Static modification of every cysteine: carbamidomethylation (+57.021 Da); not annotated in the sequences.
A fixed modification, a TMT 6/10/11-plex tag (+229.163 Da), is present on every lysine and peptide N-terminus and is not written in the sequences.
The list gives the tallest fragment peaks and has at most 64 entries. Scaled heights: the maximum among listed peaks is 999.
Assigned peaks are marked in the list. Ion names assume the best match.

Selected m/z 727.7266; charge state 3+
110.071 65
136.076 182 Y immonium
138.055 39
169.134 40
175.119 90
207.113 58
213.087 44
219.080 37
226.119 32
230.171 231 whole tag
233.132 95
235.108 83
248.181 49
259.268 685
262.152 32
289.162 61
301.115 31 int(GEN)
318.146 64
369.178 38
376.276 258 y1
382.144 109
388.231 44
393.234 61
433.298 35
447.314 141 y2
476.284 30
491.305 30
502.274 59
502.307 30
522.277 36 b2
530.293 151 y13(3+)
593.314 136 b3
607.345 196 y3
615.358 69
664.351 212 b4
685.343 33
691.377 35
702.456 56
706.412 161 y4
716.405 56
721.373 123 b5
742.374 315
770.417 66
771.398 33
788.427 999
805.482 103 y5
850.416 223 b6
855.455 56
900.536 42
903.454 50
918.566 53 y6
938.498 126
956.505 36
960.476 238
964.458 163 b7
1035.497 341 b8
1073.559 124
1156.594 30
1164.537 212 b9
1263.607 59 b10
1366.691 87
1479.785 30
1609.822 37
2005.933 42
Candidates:
1. EYAAGENAEVIVVCAK | 98%
Molecular formula: C90[13C]8H159N21[15N]2O30S | Monoisotopic mass: 2180.1553 Da | Precursor error: +1.2 ppm | Intensity explained: 40% | Measured neutral mass: 2180.158 Da | Residues whose order the peaks leave open: E1-Y2

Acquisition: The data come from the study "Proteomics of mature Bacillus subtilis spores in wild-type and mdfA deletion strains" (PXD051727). organism=Bacillus subtilis PY79. The sample: strain: PY79; material: mature spores; extract: high pH reversed-phase peptide fraction; fraction: 2. The protease used was trypsin. Source instrument: Orbitrap Fusion.